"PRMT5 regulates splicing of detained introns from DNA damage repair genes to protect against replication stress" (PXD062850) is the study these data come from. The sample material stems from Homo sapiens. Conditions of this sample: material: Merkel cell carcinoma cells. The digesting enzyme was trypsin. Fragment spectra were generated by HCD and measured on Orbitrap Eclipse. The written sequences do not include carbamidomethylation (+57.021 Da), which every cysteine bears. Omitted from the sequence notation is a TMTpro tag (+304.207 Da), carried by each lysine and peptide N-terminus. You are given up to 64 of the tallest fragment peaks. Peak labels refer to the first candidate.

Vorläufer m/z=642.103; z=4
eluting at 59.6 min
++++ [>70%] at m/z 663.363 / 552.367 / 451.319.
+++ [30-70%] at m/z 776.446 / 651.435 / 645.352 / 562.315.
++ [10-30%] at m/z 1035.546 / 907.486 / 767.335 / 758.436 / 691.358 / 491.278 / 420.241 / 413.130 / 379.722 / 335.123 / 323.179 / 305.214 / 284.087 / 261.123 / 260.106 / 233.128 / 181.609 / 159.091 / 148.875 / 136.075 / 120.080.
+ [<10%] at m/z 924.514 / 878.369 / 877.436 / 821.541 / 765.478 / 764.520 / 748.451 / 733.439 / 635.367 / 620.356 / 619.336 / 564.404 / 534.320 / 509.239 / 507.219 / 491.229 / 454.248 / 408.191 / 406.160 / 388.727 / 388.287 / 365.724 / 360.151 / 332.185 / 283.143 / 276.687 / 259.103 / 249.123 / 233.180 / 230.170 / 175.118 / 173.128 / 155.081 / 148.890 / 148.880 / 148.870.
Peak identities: y1 +K at 451.32 | y2 +T at 552.37 | y2²⁺ at 276.69 | y3 +V at 651.44 | y4 +L at 764.52 | y5 +G at 821.54 | b1 +D at 420.24 | b2 +A at 491.28 | b3 +A at 562.32 | b4 +T at 663.36 | b5 +I at 776.45 | b6 +M at 907.49 | b7 +Q at 1035.55 | b4-H2O at 645.35 | b5-H2O at 758.44 | a3 at 534.32 | a4 at 635.37 | a5 at 748.45 | int PY-CO at 233.13 | int FT at 249.12 | int SNG at 259.10 | int MQ at 260.11 | int PY at 261.12 | int TSNG at 360.15 | int PYF at 408.19 | int PYFT at 509.24 | F immonium at 120.08 | Y immonium at 136.08 | cleaved tag at 305.21
Best match: DAATIMQPYFTSNGLVTK, 99%
Molecular formula: C103[13C]14H187N23[15N]4O34S; Calculated mass: 2564.3806 Da; Explained intensity: 73%; Cleavages seen: 12 of 17; Source protein: Cytoplasmic dynein 1 heavy chain 1 (DYNC1H1, Q14204); Residues: 2418-2435; Order not shown by the fragments: P8-N13